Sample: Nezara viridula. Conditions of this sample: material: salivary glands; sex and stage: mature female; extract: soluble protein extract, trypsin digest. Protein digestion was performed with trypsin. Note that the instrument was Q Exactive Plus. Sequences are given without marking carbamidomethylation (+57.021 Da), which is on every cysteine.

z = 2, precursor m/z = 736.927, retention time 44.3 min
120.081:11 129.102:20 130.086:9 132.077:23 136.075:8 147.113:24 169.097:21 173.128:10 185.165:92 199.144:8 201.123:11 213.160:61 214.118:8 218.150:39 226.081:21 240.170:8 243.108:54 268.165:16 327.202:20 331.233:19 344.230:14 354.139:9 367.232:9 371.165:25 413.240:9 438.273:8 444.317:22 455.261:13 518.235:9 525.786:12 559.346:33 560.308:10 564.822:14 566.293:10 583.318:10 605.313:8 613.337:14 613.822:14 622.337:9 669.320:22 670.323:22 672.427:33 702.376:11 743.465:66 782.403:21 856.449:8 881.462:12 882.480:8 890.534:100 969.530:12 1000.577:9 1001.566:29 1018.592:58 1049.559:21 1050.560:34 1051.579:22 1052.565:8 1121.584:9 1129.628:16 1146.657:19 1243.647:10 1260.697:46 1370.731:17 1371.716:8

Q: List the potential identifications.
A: IVNQQFAIDLIAK
Probability: 99%
Other possibilities: none

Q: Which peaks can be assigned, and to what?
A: 120.081 immonium F; 129.102 y1-H2O; 130.086 y1-NH3; 147.113 y1; 185.165 a2; 201.123 y2-NH3; 213.160 b2; 214.118 int VN; 218.150 y2; 243.108 int NQ; 327.202 b3; 331.233 y3; 371.165 int NQQ; 413.240 int AIDL; 444.317 y4; 455.261 b4; 518.235 int NQQF; 559.346 y5; 564.822 y10-H2O²⁺; 566.293 b5-NH3; 583.318 b5; 622.337 y11-NH3²⁺; 672.427 y6; 743.465 y7; 890.534 y8; 1000.577 y9-H2O; 1001.566 y9-NH3; 1018.592 y9; 1129.628 y10-NH3; 1146.657 y10; 1260.697 y11

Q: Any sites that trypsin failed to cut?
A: No missed cleavages.